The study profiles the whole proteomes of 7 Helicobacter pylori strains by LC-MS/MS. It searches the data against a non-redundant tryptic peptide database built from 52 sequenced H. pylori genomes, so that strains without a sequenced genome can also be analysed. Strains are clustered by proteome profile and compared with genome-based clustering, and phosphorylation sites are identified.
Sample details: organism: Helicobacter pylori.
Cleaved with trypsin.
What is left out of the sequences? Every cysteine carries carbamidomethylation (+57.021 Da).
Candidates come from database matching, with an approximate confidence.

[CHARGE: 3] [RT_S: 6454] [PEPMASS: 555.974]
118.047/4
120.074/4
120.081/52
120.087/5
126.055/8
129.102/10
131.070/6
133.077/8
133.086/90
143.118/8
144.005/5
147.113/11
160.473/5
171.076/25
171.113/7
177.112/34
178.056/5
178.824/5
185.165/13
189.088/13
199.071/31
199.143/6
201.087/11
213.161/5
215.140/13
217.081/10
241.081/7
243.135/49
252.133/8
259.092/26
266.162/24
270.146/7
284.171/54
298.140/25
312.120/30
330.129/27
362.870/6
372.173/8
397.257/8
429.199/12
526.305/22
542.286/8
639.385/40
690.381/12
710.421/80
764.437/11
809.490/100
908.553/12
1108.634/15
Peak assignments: {"129.102": "y1-H2O", "143.118": "int(AV-CO)", "147.113": "y1", "171.113": "int(AV)", "185.165": "int(VL-CO)", "189.088": "a2", "199.071": "b2-H2O", "199.143": "int(VV)", "201.087": "int(EA)", "213.161": "int(VL)", "215.140": "int(LE-CO)", "217.081": "b2", "241.081": "int(EE-H2O)", "243.135": "int(LE)", "259.092": "int(EE)", "266.162": "y2-H2O", "284.171": "y2", "298.140": "b3-H2O", "312.120": "int(EEA-H2O)", "330.129": "int(EEA)", "372.173": "int(LEE)", "397.257": "y3", "429.199": "int(EEAV)", "526.305": "y4", "639.385": "y5", "710.421": "y6", "809.490": "y7", "908.553": "y8", "1108.634": "y10"}
Match: ESVLEEAVVALELHK (prob. 99%)
Mods: none; Elemental formula: C74H124N18O25; Bond coverage: 10 of 14; Source protein: Probable cytosol aminopeptidase (pepA, A0AAE7DUG2); Residues: 132-146; Organism: Helicobacter pylori; Observed mass: 1664.900 Da; Residues whose order the peaks leave open: E1-S2, V3-E5, E6-A7